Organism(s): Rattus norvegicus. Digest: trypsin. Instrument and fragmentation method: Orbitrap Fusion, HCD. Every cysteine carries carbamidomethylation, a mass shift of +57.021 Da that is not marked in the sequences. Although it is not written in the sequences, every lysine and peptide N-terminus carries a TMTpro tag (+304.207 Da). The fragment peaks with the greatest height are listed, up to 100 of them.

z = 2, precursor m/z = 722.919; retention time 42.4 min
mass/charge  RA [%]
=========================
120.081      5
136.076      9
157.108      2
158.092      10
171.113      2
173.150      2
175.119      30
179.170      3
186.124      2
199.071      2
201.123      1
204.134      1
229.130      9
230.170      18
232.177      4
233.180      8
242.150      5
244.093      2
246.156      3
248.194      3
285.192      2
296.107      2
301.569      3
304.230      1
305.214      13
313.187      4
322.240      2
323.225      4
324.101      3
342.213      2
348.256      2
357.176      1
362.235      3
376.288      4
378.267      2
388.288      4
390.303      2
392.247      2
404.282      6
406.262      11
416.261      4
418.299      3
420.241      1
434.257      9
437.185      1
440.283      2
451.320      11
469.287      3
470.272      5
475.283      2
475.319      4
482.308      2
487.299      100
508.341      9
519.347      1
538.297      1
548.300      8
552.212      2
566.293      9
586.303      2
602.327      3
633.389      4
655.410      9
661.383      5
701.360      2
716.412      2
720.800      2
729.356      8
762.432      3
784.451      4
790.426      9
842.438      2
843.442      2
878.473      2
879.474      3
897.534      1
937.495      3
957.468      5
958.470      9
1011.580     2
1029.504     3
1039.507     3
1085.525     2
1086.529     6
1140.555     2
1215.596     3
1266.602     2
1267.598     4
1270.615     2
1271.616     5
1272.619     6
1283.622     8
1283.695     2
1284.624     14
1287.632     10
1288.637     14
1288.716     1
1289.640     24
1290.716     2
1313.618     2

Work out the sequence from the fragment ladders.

For the precursor at m/z 722.919 in charge state 2+, the neutral mass is 1443.823 Da.

y ions read from the C-terminal end; the starting point is water plus a proton (19.018):
y1 451.320: +432.302 = K(+304.21)
y2 508.341: +57.021 = G
y3 655.410: +147.069 = F
y4 784.451: +129.041 = E
y5 897.534: +113.083 = L/I
y6 1011.580: +114.046 = N
End of the y ladder to MH+: 433.25 = E with the terminal +304.21

b ladder as read from the N-terminus, with a proton (1.007) as the base:
b1 434.257: +433.250 = E with the terminal +304.21
b2 548.300: +114.043 = N
b3 661.383: +113.083 = L/I
b4 790.426: +129.043 = E
b5 937.495: +147.069 = F
MH+ less water exceeds the last b ion by 489.33, corresponding to a gap that could be G + K(+304.21)

The peptide matched here is ENLEFGK; its mass is calculated as 1443.822 Da. The masses do not tell L from I, so that choice is not read from the ladders.

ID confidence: almost certain
Annotation: 305.214 (tag ion), 406.262 (a_1), 451.320 (y_1), 508.341 (y_2), 655.410 (y_3), 790.426 (b_4), 434.257 (b_1), 548.300 (b_2), 661.383 (b_3), 120.081 (imm F), 633.389 (a_3), 784.451 (y_4), 937.495 (b_5), 762.432 (a_4), 1011.580 (y_6), 897.534 (y_5)